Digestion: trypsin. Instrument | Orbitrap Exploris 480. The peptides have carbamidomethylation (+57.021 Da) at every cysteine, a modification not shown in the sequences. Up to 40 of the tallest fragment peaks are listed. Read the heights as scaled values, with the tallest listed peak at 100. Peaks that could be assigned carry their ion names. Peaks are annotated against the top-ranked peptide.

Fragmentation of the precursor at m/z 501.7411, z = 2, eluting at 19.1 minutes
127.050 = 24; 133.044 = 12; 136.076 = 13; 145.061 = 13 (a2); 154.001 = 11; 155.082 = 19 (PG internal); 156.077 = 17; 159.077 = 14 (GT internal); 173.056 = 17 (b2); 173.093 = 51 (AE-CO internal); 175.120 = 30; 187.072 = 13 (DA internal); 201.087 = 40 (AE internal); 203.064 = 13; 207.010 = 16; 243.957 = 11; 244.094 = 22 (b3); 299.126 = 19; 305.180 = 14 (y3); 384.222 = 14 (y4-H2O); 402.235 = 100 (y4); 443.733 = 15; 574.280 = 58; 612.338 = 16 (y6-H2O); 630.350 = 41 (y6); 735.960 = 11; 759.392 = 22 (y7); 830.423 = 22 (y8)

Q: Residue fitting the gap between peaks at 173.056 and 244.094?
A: Measured gap 71.038 versus residue mass 71.037: a match to alanine (A).

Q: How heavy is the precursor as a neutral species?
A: Using (m/z − 1.00728) × 2, the mass is 1001.468 Da.

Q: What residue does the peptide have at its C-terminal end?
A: Lysine, i.e. K.

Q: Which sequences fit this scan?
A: GDAEEVPGTK
Match probability: 99%

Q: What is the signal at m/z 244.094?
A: The peak at m/z 244.094 comes from b3, that is, the first 3 residues (GDA), charge 1+.